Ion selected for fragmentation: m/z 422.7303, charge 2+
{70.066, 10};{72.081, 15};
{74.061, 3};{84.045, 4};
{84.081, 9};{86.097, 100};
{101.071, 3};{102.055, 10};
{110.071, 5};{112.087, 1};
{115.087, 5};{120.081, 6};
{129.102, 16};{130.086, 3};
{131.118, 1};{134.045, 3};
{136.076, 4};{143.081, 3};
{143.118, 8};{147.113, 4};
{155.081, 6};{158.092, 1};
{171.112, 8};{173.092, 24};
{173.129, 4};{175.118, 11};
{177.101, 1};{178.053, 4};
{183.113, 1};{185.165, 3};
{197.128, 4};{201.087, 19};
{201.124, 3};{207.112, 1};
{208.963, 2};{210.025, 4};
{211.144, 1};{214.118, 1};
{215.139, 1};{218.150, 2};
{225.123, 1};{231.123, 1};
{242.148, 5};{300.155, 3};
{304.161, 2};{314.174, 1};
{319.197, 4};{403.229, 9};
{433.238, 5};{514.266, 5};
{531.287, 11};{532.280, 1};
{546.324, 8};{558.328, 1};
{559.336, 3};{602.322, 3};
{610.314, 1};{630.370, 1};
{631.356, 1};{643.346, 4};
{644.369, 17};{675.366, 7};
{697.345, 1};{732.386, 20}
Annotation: 175.118 (y1 +R), 304.161 (y2 +E), 403.229 (y3 +V), 531.287 (y4 +Q), 644.369 (y5 +L), 201.087 (b2 +AE), 314.174 (b3 +L), 158.092 (y1-NH3), 514.266 (y4-NH3), 173.092 (a2), 242.148 (int LQ), 72.081 (Imm-V), 84.045 (Imm-E-H2O), 86.097 (Imm-L/I), 101.071 (Imm-Q), 102.055 (Imm-E), 112.087 (Imm-R-NH3)
Best match: AELQVER (prob. 95%)
Error: +1.2 ppm | Intensity explained: 56% | Organism: Amycolatopsis mediterranei | Residues whose order the peaks leave open: A1-E2
Apparently also in the isolation window: LGELNTAK, charge 2, m/z 423.24; its peaks: 147.113 (y1), 171.112 (b2), 218.150 (y2), 300.155 (b3), 319.197 (y3), 433.238 (y4), 546.324 (y5), 675.366 (y6), 732.386 (y7)

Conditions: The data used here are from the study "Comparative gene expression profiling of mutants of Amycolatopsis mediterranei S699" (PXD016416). This sample is of Amycolatopsis mediterranei S699 origin. Conditions of this sample: material: cells. Protein cleavage by trypsin. MS/MS acquired on Q Exactive.